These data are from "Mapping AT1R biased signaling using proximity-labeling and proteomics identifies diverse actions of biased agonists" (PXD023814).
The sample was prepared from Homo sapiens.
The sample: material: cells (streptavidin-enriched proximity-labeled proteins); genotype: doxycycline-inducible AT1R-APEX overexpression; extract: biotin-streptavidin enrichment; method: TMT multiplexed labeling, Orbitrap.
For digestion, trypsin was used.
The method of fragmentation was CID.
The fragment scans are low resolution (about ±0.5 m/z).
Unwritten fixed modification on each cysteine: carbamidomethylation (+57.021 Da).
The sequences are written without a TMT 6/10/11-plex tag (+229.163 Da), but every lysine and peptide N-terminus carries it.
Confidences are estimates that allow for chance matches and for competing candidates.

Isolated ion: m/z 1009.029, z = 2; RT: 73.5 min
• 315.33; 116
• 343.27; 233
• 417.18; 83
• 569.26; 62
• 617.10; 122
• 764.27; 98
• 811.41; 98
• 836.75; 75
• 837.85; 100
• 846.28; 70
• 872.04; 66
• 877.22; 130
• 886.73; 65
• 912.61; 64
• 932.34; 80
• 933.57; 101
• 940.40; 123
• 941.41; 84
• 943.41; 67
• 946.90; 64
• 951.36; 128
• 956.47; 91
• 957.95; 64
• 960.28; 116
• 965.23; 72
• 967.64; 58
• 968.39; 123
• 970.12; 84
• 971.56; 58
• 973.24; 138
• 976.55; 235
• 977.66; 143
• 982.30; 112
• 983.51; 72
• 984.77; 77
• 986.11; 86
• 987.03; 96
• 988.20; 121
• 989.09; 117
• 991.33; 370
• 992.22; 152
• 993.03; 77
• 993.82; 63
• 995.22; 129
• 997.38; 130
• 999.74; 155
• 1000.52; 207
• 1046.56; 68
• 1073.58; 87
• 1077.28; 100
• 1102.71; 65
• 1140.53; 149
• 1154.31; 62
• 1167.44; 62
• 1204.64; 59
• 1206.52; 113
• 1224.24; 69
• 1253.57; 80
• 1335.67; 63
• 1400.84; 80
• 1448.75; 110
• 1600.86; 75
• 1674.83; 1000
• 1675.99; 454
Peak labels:
417.18 y4
617.10 y6
764.27 y7
877.22 y8
1077.28 y10
1206.52 y11
1335.67 y12
1448.75 y13
1674.83 y15
837.85 y15(2+)
343.27 b1
569.26 b3
811.41 b5
940.40 b6
1140.53 b8
1253.57 b9
1400.84 b10
1600.86 b12
315.33 a1
912.61 a6
999.74 precursor-18(2+)
941.41 b6 iso1
1675.99 y15 iso1
Proposed peptide: IPELEEAELFAEGQGR
P(correct): 99%
Explained intensity: 47%; Organism: Homo sapiens; Observed mass: 2016.043 Da